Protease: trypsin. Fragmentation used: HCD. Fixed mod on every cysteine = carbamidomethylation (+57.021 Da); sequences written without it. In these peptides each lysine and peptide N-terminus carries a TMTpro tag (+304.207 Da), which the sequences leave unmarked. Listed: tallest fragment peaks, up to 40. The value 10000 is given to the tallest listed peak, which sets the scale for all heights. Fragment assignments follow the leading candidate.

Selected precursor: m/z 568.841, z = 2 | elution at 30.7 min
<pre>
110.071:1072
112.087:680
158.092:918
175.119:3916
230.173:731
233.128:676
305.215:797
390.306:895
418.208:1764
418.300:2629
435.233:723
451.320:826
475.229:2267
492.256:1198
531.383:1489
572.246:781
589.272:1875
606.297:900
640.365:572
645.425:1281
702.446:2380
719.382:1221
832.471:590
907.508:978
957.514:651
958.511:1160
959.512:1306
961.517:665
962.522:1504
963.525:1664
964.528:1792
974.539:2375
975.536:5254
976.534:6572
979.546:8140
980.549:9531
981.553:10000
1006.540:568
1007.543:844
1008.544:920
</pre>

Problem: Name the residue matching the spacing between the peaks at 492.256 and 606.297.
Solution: The residue mass of asparagine (N) is 114.043, which matches the gap of 114.041.

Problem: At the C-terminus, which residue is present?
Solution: R (arginine).

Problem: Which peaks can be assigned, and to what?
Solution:
175.12: y1
435.23: y3
492.26: y4
606.30: y5
719.38: y6
418.30: b1
531.38: b2
645.43: b3
702.45: b4
158.09: y1-NH3
418.21: y3-NH3
475.23: y4-NH3
589.27: y5-NH3
390.31: a1
112.09: imm. R-NH3
305.22: tag ion

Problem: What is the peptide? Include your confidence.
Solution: LINGPYR
Confidence: very high

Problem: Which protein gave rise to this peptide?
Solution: Transcription elongation factor A N-terminal and central domain-containing protein 2 (TCEANC2, Q96MN5), residues 166 to 172.

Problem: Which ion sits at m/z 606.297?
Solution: m/z 606.297 is labelled y5, which refers to the last 5 residues (NGPYR), charge 1+.

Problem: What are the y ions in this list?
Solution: y1, y3, y4, y5 and y6.

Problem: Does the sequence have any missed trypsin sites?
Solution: There are none.